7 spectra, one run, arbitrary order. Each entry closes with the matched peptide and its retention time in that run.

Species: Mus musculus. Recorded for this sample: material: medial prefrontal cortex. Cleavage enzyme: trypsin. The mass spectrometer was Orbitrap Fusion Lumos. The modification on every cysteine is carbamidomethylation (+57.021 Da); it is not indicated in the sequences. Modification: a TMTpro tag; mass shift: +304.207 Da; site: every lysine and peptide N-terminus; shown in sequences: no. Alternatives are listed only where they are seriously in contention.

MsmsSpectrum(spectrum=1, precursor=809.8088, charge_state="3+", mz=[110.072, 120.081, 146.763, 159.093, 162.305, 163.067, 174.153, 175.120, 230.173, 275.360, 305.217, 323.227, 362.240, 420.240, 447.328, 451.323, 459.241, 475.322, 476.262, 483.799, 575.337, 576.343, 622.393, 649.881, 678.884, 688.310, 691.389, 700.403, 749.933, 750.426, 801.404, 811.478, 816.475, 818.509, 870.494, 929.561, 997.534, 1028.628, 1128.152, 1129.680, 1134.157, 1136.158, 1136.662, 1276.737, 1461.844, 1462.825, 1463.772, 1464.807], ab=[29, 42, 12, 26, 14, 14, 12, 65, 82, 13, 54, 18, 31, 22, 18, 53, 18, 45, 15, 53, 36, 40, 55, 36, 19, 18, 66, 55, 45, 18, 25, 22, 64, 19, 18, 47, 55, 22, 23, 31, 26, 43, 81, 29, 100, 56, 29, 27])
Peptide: KNDGQFTVIQLVGMLR
Confidence in the match: 0.99
Annotated peaks:
Imm-F	120.081
y1	175.120
intact tag	305.217
y4-NH3	459.241
y4	476.262
b3^2	483.799
y5	575.337
b5^2	576.343
b6^2	649.881
b7-H2O^2	691.389
b7^2	700.403
b8^2	749.933
y7	816.475
b10^2	870.494
y8	929.561
y9	1028.628
y10	1129.680
y11	1276.737
y13	1461.844
Recorded at 56.5 min

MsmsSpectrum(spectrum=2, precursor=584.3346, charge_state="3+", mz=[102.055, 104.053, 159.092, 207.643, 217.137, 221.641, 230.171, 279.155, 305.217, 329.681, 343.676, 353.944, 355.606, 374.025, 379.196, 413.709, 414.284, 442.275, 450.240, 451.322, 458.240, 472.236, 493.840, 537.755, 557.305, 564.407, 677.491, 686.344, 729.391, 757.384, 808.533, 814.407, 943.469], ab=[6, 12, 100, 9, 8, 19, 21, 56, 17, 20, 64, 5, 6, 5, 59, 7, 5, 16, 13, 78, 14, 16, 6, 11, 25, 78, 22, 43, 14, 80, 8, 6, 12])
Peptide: HDEAWMILK
Confidence in the match: 0.99
Annotated peaks:
Imm-E	102.055
Imm-M	104.053
Imm-W	159.092
b1^2	221.641
b2^2	279.155
intact tag	305.217
b3^2	343.676
b4^2	379.196
a1	414.284
b1	442.275
y1	451.322
b5^2	472.236
b6^2	537.755
b2	557.305
y2	564.407
y3	677.491
b3	686.344
a4	729.391
b4	757.384
y4	808.533
b5	943.469
Recorded at 43.1 min

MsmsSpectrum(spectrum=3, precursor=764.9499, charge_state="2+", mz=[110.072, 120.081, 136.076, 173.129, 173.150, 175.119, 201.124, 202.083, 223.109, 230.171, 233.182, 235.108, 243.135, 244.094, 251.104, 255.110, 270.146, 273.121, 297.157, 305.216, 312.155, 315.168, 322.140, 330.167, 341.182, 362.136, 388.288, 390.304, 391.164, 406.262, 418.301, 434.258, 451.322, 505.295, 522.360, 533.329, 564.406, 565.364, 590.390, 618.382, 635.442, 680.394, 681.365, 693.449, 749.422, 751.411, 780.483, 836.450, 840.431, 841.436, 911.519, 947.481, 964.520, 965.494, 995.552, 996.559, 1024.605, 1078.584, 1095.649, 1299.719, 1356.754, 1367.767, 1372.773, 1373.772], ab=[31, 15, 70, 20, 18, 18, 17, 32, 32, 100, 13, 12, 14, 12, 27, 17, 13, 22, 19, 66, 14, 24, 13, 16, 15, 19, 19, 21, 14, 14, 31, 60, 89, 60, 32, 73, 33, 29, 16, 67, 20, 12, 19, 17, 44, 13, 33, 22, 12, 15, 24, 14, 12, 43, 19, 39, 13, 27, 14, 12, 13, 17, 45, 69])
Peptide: EALMSELK
Confidence in the match: 0.99
Annotated peaks:
intact tag	305.216
SEL-H2O internal	312.155
SEL internal	330.167
a1	406.262
b1	434.258
y1	451.322
b2	505.295
y2	564.406
a3	590.390
b3	618.382
y3	693.449
b4	749.422
y4	780.483
b5	836.450
y5	911.519
b6-H2O	947.481
b6	965.494
y6	1024.605
b7	1078.584
y7	1095.649
Recorded at 42.3 min

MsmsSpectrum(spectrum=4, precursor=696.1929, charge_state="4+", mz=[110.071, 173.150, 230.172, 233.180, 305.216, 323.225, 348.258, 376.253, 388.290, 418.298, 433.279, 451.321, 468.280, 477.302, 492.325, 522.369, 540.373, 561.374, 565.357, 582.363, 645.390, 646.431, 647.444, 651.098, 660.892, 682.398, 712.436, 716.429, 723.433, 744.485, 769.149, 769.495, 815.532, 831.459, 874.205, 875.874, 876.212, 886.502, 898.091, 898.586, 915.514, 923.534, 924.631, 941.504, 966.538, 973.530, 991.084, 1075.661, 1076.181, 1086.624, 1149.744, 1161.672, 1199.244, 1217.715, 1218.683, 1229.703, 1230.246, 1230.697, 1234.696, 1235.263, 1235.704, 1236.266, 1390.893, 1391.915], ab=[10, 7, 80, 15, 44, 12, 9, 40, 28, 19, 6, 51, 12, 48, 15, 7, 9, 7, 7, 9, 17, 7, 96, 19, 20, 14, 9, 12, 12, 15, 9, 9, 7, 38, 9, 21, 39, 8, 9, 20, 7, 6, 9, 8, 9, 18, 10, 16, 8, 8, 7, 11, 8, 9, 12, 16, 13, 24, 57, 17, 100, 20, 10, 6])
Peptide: ATPAADGKAPLTKPVK
Confidence in the match: 0.99
Annotated peaks:
intact tag	305.216
a1	348.258
b1	376.253
y1	451.321
b2	477.302
y4^2	540.373
b4	645.390
y3	647.444
y10^3	651.098
b8^2	660.892
b13^3	712.436
b5	716.429
y14^3	769.149
b6	831.459
Recorded at 28.2 min

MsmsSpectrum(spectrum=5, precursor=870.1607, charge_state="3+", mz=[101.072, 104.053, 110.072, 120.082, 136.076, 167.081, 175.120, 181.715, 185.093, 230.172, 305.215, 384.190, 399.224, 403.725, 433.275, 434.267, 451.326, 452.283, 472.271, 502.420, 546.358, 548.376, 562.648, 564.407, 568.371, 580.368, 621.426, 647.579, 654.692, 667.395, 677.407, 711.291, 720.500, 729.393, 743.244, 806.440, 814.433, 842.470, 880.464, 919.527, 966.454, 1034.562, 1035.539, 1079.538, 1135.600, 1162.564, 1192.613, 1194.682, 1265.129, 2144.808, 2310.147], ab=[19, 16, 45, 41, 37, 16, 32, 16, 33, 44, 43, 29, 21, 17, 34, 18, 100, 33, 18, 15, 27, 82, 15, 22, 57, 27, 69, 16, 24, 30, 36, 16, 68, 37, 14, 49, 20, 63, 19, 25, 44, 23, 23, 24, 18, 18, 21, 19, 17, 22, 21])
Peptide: QLMELDTSPSPSAQVVGLK
Confidence in the match: 0.99
Annotated peaks:
Imm-Q	101.072
Imm-M	104.053
intact tag	305.215
PSAQ internal	384.190
b1	433.275
y1	451.326
b2	546.358
y2	564.407
y3	621.426
b3	677.407
y4	720.500
b4	806.440
b5	919.527
b6	1034.562
b7	1135.600
Recorded at 46.9 min

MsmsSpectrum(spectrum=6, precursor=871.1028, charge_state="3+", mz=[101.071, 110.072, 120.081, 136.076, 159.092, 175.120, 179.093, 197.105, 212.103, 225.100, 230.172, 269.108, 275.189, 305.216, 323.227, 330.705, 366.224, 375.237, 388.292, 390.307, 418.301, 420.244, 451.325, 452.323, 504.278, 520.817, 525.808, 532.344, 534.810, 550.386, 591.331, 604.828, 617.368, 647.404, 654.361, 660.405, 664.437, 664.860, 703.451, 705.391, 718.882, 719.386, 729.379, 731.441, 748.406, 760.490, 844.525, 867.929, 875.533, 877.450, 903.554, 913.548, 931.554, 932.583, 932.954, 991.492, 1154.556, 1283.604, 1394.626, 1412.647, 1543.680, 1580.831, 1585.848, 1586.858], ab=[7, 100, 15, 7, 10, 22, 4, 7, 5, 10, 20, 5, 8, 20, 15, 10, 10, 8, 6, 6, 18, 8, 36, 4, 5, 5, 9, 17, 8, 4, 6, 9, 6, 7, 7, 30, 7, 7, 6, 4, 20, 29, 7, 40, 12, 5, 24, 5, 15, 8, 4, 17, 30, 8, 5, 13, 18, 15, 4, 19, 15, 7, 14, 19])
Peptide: LNQALSHMEEYNEMLETVR
Confidence in the match: 0.99
Annotated peaks:
Imm-Q	101.071
Imm-H	110.072
Imm-Y	136.076
y1	175.120
SH-CO internal	197.105
SH internal	225.100
HM internal	269.108
intact tag	305.216
y3	375.237
a1	390.307
b1	418.301
y4	504.278
b7-H2O^2	525.808
b2	532.344
b7^2	534.810
b8-H2O^2	591.331
y5	617.368
b3	660.405
b9^2	664.860
b10^2	729.379
b4	731.441
y6	748.406
b5	844.525
b12^2	867.929
y7	877.450
b6-H2O	913.548
b6	931.554
y8	991.492
y9	1154.556
y10	1283.604
y11-H2O	1394.626
y11	1412.647
y12	1543.680
Recorded at 51.6 min

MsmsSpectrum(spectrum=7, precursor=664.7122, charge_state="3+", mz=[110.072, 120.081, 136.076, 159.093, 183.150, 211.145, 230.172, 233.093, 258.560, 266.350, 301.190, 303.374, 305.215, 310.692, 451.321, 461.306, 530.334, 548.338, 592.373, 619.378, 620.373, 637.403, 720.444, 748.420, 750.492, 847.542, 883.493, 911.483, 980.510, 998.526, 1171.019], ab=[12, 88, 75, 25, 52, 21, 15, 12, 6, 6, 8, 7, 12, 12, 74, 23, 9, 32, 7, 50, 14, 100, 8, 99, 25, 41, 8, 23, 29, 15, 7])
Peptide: GVSAEYSFPLWK
Confidence in the match: 0.99
Annotated peaks:
Imm-F	120.081
Imm-Y	136.076
Imm-W	159.093
PL-CO internal	183.150
PL internal	211.145
intact tag	305.215
y2-NH3^2	310.692
y1	451.321
b2	461.306
b3-H2O	530.334
b3	548.338
b4	619.378
y2-NH3	620.373
y2	637.403
b5	748.420
y3	750.492
y4	847.542
a6	883.493
b6	911.483
b7-H2O	980.510
b7	998.526
Recorded at 52.7 min